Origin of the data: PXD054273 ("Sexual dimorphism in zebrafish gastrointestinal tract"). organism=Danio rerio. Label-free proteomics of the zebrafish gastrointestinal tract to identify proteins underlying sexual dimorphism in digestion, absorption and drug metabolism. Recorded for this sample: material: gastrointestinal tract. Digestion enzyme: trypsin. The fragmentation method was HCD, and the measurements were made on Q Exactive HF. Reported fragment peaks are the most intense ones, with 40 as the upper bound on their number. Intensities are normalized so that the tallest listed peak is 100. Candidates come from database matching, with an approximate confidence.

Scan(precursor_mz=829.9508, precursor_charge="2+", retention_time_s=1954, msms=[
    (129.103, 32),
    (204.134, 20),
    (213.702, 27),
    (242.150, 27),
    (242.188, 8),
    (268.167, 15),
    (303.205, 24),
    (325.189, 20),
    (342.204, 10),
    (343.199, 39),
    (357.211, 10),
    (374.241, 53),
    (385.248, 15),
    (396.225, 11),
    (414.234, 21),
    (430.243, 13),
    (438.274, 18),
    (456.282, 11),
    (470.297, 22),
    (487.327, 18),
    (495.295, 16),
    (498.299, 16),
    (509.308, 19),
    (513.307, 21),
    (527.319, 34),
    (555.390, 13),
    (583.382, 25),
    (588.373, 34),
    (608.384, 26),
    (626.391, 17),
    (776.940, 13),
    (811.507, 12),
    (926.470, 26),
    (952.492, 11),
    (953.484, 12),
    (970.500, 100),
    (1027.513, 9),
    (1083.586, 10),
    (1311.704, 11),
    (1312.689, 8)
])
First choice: KN[Deamidated]VLC[Carbamidomethyl]EKPLAMNLK [tentative]
Identified fragments:
m/z 374.241: y3
m/z 343.199: b3
m/z 456.282: b4
m/z 970.500: b8
m/z 1083.586: b9
m/z 129.103: y1-H2O
m/z 242.188: y2-H2O
m/z 357.211: y3-NH3
m/z 325.189: b3-H2O
m/z 438.274: b4-H2O
m/z 952.492: b8-H2O
m/z 953.484: b8-NH3